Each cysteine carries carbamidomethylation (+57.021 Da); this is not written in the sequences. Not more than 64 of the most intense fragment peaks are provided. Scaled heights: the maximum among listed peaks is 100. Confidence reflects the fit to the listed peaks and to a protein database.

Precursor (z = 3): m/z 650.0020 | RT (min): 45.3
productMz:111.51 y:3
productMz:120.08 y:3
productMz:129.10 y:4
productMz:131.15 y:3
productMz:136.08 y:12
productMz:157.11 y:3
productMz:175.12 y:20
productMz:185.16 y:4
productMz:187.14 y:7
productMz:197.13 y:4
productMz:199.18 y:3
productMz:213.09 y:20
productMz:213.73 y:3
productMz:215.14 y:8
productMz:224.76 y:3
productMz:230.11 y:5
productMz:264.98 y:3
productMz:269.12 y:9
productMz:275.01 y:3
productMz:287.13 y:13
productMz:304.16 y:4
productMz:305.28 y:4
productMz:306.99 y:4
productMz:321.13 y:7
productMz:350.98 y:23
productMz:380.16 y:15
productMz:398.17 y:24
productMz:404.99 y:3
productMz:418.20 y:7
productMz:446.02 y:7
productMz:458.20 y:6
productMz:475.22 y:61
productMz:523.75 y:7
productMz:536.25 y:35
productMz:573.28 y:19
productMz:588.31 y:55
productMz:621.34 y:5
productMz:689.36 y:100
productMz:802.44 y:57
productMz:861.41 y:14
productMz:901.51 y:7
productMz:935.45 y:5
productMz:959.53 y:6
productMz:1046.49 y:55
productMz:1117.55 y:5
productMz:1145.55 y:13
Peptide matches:
1. RSYELPDGQVITIGNER picked at isotope +1 - 0.90
Molecular formula: C83H135N25O29
Monoisotopic mass: 1945.9858 Da
Intensity explained: 82%
Bond coverage: 10 of 16
Source protein: Beta-actin-like protein 2 (ACTBL2, Q562R1)
Protein positions: 239-255
Precursor neutral mass: 1946.984 Da (M+1 peak)
Order not fixed by the main ion series: R1-E4, L5-D7, G8-Q9
Fragment matches:
productMz:111.51 y:3 label:n/a
productMz:120.08 y:3 label:n/a
productMz:129.10 y:4 label:n/a
productMz:131.15 y:3 label:n/a
productMz:136.08 y:12 label:Imm-Y
productMz:157.11 y:3 label:y1-H2O
productMz:175.12 y:20 label:y1
productMz:185.16 y:4 label:n/a
productMz:187.14 y:7 label:internal IT-CO
productMz:197.13 y:4 label:internal IT-H2O
productMz:199.18 y:3 label:n/a
productMz:213.09 y:20 label:internal PD
productMz:213.73 y:3 label:n/a
productMz:215.14 y:8 label:internal IT
productMz:224.76 y:3 label:n/a
productMz:230.11 y:5 label:n/a
productMz:264.98 y:3 label:n/a
productMz:269.12 y:9 label:n/a
productMz:275.01 y:3 label:n/a
productMz:287.13 y:13 label:y2-NH3
productMz:304.16 y:4 label:y2
productMz:305.28 y:4 label:n/a
productMz:306.99 y:4 label:n/a
productMz:321.13 y:7 label:n/a
productMz:350.98 y:23 label:n/a
productMz:380.16 y:15 label:n/a
productMz:398.17 y:24 label:internal PDGQ
productMz:404.99 y:3 label:n/a
productMz:418.20 y:7 label:y3
productMz:446.02 y:7 label:n/a
productMz:458.20 y:6 label:y4-NH3
productMz:475.22 y:61 label:y4
productMz:523.75 y:7 label:b9^2+
productMz:536.25 y:35 label:b4
productMz:573.28 y:19 label:b10^2+
productMz:588.31 y:55 label:y5
productMz:621.34 y:5 label:n/a
productMz:689.36 y:100 label:y6
productMz:802.44 y:57 label:y7
productMz:861.41 y:14 label:b7
productMz:901.51 y:7 label:y8
productMz:935.45 y:5 label:n/a
productMz:959.53 y:6 label:n/a
productMz:1046.49 y:55 label:b9
productMz:1117.55 y:5 label:a10
productMz:1145.55 y:13 label:b10

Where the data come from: In terms of species, the sample is from Homo sapiens. Fragmentation: HCD.